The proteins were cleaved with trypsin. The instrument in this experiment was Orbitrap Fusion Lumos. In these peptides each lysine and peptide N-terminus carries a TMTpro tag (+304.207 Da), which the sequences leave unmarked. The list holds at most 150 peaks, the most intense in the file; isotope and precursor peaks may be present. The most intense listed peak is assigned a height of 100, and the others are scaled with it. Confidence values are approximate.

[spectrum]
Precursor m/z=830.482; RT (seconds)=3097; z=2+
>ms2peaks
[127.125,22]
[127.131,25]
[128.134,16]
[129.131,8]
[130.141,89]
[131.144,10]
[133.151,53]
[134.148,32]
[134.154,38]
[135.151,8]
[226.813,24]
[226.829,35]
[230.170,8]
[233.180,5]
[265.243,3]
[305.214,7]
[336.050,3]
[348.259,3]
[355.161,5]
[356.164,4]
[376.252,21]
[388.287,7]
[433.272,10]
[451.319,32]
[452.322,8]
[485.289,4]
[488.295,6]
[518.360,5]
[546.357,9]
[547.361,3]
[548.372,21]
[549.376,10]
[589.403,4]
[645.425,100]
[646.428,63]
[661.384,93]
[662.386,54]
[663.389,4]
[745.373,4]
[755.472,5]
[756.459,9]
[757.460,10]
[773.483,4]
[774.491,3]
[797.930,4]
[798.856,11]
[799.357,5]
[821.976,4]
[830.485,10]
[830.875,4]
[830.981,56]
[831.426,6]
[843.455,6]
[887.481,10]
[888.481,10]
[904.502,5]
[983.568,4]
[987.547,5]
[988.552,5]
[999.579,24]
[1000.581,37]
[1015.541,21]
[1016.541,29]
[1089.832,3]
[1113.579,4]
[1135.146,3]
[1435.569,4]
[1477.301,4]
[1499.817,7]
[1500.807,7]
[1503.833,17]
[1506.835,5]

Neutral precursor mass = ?
Neutral mass: 1658.949 Da; formula: (m/z − 1.00728) × 2.

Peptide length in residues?
10 amino acid residues.

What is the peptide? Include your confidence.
{"AGLDPEQPPK": 0.99}

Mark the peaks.
451.319 -> y1, 548.372 -> y2, 645.425 -> y3, 773.483 -> y4, 999.579 -> y6, 376.252 -> b1, 433.272 -> b2, 546.357 -> b3, 661.384 -> b4, 887.481 -> b6, 1015.541 -> b7, 755.472 -> y4-H2O, 756.459 -> y4-NH3, 348.259 -> a1, 518.360 -> a3, 987.547 -> a7, 821.976 -> parent-NH3 2+, 830.485 -> parent 2+, 355.161 -> internal PEQ, 305.214 -> intact tag, 127.125 -> tag reporter, 127.131 -> tag reporter, 128.134 -> tag reporter, 129.131 -> tag reporter, 130.141 -> tag reporter, 131.144 -> tag reporter, 133.151 -> tag reporter, 134.148 -> tag reporter, 134.154 -> tag reporter, 135.151 -> tag reporter, 452.322 -> y1 isotope, 547.361 -> b3 isotope, 549.376 -> y2 isotope, 646.428 -> y3 isotope, 662.386 -> b4 isotope, 663.389 -> b4 2nd isotope, 774.491 -> y4 isotope, 888.481 -> b6 isotope, 988.552 -> a7 isotope

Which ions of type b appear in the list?
b1, b2, b3, b4, b6 and b7.

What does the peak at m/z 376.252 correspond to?
The peak at m/z 376.252 is the ion b1, which here means the first residue (A), charge 1+.